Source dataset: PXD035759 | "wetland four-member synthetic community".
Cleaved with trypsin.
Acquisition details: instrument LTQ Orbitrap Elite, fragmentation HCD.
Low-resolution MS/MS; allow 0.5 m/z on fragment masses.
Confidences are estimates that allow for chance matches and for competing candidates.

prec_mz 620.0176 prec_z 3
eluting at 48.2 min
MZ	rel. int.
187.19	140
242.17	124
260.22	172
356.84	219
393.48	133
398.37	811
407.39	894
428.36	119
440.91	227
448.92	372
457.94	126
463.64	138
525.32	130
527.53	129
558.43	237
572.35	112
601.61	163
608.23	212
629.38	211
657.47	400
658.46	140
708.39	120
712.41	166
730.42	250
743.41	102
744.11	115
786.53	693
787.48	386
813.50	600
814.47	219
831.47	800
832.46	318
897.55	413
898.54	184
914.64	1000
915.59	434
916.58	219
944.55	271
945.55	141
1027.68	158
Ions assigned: 914.64 (y8) | 407.39 (b9-H2O²⁺) | 831.47 (b9) | 786.53 (y7) | 813.50 (b9-H2O) | 915.59 (y8 isotope) | 897.55 (y8-NH3) | 657.47 (y6) | 787.48 (y7 isotope) | 832.46 (b9 isotope) | 944.55 (b10) | 730.42 (b8) | 558.43 (y5) | 814.47 (b9-H2O isotope) | 629.38 (b7) | 898.54 (y8-NH3 isotope) | 260.22 (y2) | 712.41 (b8-H2O) | 601.61 (b12²⁺) | 1027.68 (y9) | 945.55 (b10 isotope) | 658.46 (y6 isotope) | 187.19 (y3²⁺) | 457.94 (y8²⁺) | 242.17 (a2 or y2-H2O) | 428.36 (b4) | 572.35 (b6) | 743.41 (b15²⁺)
Peptide call: RISAGSGTTIQEVNALLK, near certain, 99%
PTMs: none
Monoisotopic mass: 1857.0320 Da
Precursor mass error: -0.5 ppm
Explained intensity: 76%
Backbone bonds with an ion: 11 of 17
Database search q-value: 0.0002
Protein: Signal recognition particle protein (ffh, B8I7T1)
Protein positions: 400-417
Order not fixed by the main ion series: R1-A4, G5-S6, N14-A15, L17-K18